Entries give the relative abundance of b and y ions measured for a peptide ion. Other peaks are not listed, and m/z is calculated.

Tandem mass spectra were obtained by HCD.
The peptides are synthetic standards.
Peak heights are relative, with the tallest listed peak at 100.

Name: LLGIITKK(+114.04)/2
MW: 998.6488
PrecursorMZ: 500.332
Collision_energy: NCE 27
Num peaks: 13
227.175 31 b2
261.156 5 y1
284.197 22 b3
387.248 1 y6++
389.251 8 y2
397.281 9 b4
443.790 6 y7++
490.298 20 y3
510.365 1 b5
603.382 46 y4
716.466 8 y5
773.488 100 y6
886.572 10 y7

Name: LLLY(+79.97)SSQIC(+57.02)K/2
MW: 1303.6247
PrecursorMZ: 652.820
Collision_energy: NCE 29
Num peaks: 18
147.113 8 y1
227.175 55 b2
307.143 20 y2
340.259 7 b3
420.228 9 y3
539.736 83 y8++
548.286 4 y4
583.289 7 b4
596.278 32 y9++
635.318 11 y5
670.321 1 b5
722.350 35 y6
885.412 2 b7
965.380 69 y7
998.496 4 b8
1078.464 100 y8
1158.526 1 b9
1191.548 8 y9

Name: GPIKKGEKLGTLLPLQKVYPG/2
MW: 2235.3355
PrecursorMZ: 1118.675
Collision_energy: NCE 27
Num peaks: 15
268.166 2 b3
336.155 2 y3
563.319 2 y5
710.420 2 b7
837.519 6 b16++
838.515 2 b8
951.101 47 b18++
951.599 23 b9
1032.633 100 b19++
1081.159 4 b20++
1109.668 6 b11
1222.752 4 b12
1335.836 15 b13
1545.973 2 b15
1712.995 2 y16

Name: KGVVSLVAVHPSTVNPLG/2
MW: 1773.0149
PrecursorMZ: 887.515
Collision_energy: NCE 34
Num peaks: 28
186.124 9 b2
189.123 14 y2
285.192 38 b3
286.176 100 y3
384.261 39 b4
400.219 19 y4
495.808 20 b10++
584.377 23 b6
587.851 16 b12++
638.375 18 b13++
683.445 23 b7
687.909 6 b14++
744.930 51 b15++
745.422 27 y15++
754.482 28 b8
784.420 28 y8
793.457 15 b16++
853.551 60 b9
921.479 11 y9
990.609 80 b10
1091.584 10 y11
1190.653 6 y12
1275.742 4 b13
1303.737 5 y13
1374.810 5 b14
1390.769 6 y14
1488.853 10 b15
1489.837 6 y15

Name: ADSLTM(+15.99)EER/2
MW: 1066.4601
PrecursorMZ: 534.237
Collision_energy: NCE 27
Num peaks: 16
175.119 6 y1
187.071 24 b2
274.103 24 b3
304.162 7 y2
341.147 9 y5++
387.187 3 b4
397.689 7 y6++
433.204 10 y3
441.205 15 y7++
488.235 3 b5
498.719 4 y8++
580.240 24 y4
681.287 100 y5
794.371 16 y6
881.403 32 y7
996.430 4 y8

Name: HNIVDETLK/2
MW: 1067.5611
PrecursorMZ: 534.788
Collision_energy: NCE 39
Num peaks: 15
147.113 68 y1
252.109 100 b2
260.197 31 y2
361.245 22 y3
365.193 47 b3
405.193 1 b7++
464.262 26 b4
490.287 19 y4
579.289 33 b5
605.314 18 y5
704.383 19 y6
708.331 28 b6
809.379 9 b7
817.467 15 y7
931.509 19 y8

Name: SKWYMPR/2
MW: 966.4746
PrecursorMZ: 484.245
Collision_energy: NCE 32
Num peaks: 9
175.119 6 y1
216.134 24 b2
272.172 8 y2
402.214 9 b3
403.212 11 y3
440.729 5 y6++
565.277 1 b4
566.276 47 y4
752.355 100 y5

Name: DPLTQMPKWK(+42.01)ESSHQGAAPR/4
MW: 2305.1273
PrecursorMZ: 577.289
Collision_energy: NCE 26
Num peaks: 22
213.087 14 b2
300.167 2 y6++
326.171 9 b3
368.696 2 y7++
427.219 7 b4
471.267 11 y5
508.595 3 y13+++
520.249 7 y10++
540.946 29 y14+++
584.626 25 y15+++
599.326 5 y6
605.302 6 y11++
627.313 29 y16+++
660.995 100 y17+++
686.318 2 b6
698.342 10 y12++
698.690 66 y18+++
698.850 6 b11++
762.389 3 y13++
783.371 2 b7
810.916 24 y14++
876.436 8 y15++

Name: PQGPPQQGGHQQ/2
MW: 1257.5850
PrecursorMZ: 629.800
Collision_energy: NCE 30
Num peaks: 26
147.076 29 y1
226.119 92 b2
275.135 14 y2
283.140 45 b3
380.193 10 b4
412.194 11 y3
440.207 3 y8++
469.215 7 y4
488.733 34 y9++
492.736 18 b10++
517.244 18 y10++
526.237 28 y5
556.765 47 b11++
581.273 13 y11++
605.304 12 b6
654.295 13 y6
733.363 11 b7
782.354 5 y7
790.384 3 b8
847.406 4 b9
879.407 33 y8
976.460 39 y9
984.465 23 b10
1033.481 100 y10
1112.523 10 b11
1161.540 3 y11

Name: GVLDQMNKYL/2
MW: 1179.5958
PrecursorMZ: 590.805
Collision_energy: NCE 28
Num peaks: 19
132.102 59 y1
157.097 67 b2
270.181 36 b3
295.165 72 y2
385.208 18 b4
398.705 10 y6++
423.260 26 y3
443.726 13 b8++
512.760 23 y8++
513.267 31 b5
537.303 31 y4
644.307 21 b6
668.344 38 y5
758.350 15 b7
796.402 31 y6
886.445 59 b8
911.429 100 y7
1024.513 64 y8
1049.508 59 b9

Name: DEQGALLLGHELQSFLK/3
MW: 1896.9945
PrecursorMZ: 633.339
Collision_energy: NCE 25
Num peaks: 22
147.113 2 y1
245.077 35 b2
260.197 2 y2
373.135 10 b3
430.157 3 b4
494.297 2 y4
501.194 3 b5
501.274 2 y8++
529.785 10 y9++
586.327 16 y10++
614.278 2 b6
642.869 19 y11++
699.411 23 y12++
734.930 14 y13++
735.440 14 y6
763.440 100 y14++
827.470 55 y15++
864.483 2 y7
897.468 8 b9
1001.541 2 y8
1058.563 5 y9
1171.647 2 y10

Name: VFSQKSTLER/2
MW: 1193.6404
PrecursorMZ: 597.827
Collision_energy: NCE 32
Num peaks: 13
175.119 35 y1
247.144 39 b2
304.162 9 y2
334.176 7 b3
367.214 5 y6++
431.243 4 y7++
474.759 75 y8++
518.293 18 y4
548.293 81 y9++
605.325 96 y5
733.420 79 y6
861.479 30 y7
948.511 100 y8